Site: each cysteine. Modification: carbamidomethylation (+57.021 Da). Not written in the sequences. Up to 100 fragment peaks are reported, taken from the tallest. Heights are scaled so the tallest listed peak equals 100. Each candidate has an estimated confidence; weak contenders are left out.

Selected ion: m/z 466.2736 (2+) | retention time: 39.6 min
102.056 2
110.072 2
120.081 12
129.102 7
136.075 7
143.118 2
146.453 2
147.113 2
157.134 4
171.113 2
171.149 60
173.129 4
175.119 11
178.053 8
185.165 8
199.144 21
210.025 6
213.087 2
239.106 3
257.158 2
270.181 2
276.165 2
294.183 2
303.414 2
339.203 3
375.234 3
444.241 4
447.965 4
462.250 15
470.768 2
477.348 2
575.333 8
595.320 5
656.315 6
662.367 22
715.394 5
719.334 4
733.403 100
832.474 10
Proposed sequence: VVASLGMVR
Match probability: 99%
Modifications: none
Elemental formula: C40H74N12O11S
Monoisotopic mass: 930.5321 Da
Intensity explained: 72%
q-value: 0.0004
Neutral mass: 930.533 Da
Order not fixed by the main ion series: G6-V8
Ion assignments: VA-28 internal (143.12); VA internal (171.11); a2 (171.15); y1 (175.12); b2 (199.14); y2-17 (257.16); b3 (270.18); b4-18 (339.20); y4 (462.25); y5 (575.33); y6 (662.37); y7-18 (715.39); y7 (733.40); y8 (832.47)
Probable second peptide in the scan: RVMGPDFGYVTR [z=3] - y2 (276.17); y3 (375.23); b4 (444.24); y5 (595.32); b6 (656.32)

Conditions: enzyme=trypsin. Instrument = Q Exactive; fragmentation = HCD.